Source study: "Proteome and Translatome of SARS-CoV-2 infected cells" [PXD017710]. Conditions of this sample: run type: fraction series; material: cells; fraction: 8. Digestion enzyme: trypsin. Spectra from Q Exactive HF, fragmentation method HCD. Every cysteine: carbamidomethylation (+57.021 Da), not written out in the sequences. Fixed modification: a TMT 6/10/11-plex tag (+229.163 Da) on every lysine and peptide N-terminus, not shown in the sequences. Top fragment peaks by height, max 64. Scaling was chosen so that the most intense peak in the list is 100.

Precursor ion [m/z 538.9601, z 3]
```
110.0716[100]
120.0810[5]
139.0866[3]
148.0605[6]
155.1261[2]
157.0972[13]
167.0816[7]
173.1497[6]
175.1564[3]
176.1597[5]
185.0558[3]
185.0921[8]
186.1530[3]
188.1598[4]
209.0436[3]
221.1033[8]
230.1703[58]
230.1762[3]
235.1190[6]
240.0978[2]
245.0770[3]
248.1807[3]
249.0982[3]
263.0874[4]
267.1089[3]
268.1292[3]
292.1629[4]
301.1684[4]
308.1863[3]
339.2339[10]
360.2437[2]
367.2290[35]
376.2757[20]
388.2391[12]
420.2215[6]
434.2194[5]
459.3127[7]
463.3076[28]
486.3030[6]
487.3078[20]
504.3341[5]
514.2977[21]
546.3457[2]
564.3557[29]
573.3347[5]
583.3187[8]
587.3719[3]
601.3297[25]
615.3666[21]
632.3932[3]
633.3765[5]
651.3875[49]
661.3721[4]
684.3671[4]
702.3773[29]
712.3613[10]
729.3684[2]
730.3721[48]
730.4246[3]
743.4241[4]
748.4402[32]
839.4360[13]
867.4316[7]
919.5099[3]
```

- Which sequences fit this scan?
  HFSEHPSTSK [very high]

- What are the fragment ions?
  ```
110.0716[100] immonium H
120.0810[5] immonium F
139.0866[3] ?
148.0605[6] ?
155.1261[2] ?
157.0972[13] int PS-CO
167.0816[7] int PS-H2O
173.1497[6] ?
175.1564[3] ?
176.1597[5] ?
185.0558[3] ?
185.0921[8] int PS
186.1530[3] ?
188.1598[4] ?
209.0436[3] ?
221.1033[8] ?
230.1703[58] tag ion
230.1762[3] ?
235.1190[6] int HP
240.0978[2] ?
245.0770[3] ?
248.1807[3] ?
249.0982[3] int EH-H2O
263.0874[4] ?
267.1089[3] int EH
268.1292[3] ?
292.1629[4] b3-H2O++
301.1684[4] b3++
308.1863[3] ?
339.2339[10] a1+
360.2437[2] ?
367.2290[35] b1+
376.2757[20] y1+
388.2391[12] ?
420.2215[6] ?
434.2194[5] b5++
459.3127[7] ?
463.3076[28] y2+
486.3030[6] a2+
487.3078[20] ?
504.3341[5] ?
514.2977[21] b2+
546.3457[2] y3-H2O+
564.3557[29] y3+
573.3347[5] a3+
583.3187[8] b3-H2O+
587.3719[3] ?
601.3297[25] b3+
615.3666[21] ?
632.3932[3] ?
633.3765[5] y4-H2O+
651.3875[49] y4+
661.3721[4] ?
684.3671[4] ?
702.3773[29] a4+
712.3613[10] b4-H2O+
729.3684[2] ?
730.3721[48] b4+
730.4246[3] y5-H2O+
743.4241[4] ?
748.4402[32] y5+
839.4360[13] a5+
867.4316[7] b5+
919.5099[3] ?
```